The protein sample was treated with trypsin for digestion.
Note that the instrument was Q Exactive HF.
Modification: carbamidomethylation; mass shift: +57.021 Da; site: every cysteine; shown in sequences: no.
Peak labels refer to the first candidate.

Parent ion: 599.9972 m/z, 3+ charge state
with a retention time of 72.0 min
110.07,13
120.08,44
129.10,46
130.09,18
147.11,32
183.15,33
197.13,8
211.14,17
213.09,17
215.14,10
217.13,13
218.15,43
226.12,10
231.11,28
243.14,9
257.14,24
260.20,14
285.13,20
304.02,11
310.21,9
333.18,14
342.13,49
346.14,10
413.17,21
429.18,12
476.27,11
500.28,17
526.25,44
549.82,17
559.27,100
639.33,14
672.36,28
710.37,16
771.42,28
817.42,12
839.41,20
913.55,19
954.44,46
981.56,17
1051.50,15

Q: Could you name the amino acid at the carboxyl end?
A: K, lysine.

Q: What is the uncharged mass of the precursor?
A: The calculation (m/z − 1.00728) × 3 returns 1796.970 Da.

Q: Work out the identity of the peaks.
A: imm(F) 120.08 | y1-18 129.10 | y1-17 130.09 | y1 147.11 | internal PI-28 183.15 | internal PI 211.14 | y2 218.15 | a2 231.11 | internal NK 243.14 | internal PIV 310.21 | y3 333.18 | internal PED 342.13 | b3 346.14 | internal PEDA 413.17 | b4-18 429.18 | y5 559.27 | y6 672.36 | y7 771.42 | b7 817.42 | y9 981.56

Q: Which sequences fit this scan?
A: (pyro)-QFSTNKKPIVLPEDAK, probability 99%
Looks chimeric with: FPDEAYSELK [z=2] - y2 260.20 | y4 476.27 | y5 639.33 | y6 710.37 | y7 839.41 | y8 954.44 | y9 1051.50